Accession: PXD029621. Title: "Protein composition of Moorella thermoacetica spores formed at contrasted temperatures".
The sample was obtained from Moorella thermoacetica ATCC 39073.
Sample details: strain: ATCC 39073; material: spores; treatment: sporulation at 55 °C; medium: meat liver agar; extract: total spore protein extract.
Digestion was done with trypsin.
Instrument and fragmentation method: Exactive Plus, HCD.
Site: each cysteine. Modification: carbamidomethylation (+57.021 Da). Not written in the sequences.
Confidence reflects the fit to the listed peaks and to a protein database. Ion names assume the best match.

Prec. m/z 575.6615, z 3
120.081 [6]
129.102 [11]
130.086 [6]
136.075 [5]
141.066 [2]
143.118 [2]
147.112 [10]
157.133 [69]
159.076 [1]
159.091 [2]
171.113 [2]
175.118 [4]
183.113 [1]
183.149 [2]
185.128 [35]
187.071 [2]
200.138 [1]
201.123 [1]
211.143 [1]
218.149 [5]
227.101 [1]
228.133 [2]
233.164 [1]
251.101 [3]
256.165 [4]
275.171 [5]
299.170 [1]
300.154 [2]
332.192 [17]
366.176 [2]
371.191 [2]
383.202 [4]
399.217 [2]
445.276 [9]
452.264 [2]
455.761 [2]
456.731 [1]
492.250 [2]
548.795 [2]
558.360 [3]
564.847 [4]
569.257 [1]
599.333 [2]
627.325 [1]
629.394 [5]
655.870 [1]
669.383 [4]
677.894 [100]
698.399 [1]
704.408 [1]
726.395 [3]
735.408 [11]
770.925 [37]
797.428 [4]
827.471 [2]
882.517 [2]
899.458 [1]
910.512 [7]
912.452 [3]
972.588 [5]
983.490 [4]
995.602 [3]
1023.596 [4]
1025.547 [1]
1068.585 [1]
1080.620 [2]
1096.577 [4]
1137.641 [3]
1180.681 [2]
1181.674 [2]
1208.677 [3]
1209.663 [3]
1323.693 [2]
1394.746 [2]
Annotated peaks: 147.112 y1 | 218.149 y2 | 275.171 y3 | 332.192 y4 | 445.276 y5 | 558.360 y6 | 629.394 y7 | 972.588 y10 | 564.847 y11^2+ | 677.894 y13^2+ | 735.408 y14^2+ | 770.925 y15^2+ | 827.471 y16^2+ | 185.128 b2 | 256.165 b3 | 371.191 b4 | 1096.577 b10 | 548.795 b10^2+ | 129.102 y1-18 | 130.086 y1-17 | 200.138 y2-18 | 201.123 y2-17 | 669.383 y13-17^2+ | 157.133 a2 | 1068.585 a10 | 143.118 internal VA-28 | 159.076 internal AD-28 | 171.113 internal VA | 187.071 internal AD | 227.101 internal PE | 228.133 internal IGG | 299.170 internal IGGA | 300.154 internal LAD | 383.202 internal PER | 627.325 internal PERPF | 726.395 internal PERPFV | 120.081 imm(F)
Candidates:
1. ALADPERPFVAIIGGAK: 99%
Theoretical neutral mass: 1723.9621 Da
Precursor error: +0.3 ppm
Explained intensity: 82%
Bond coverage: 13 of 16
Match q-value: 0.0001
Residues the ladder does not order: P5-E6, P8-V10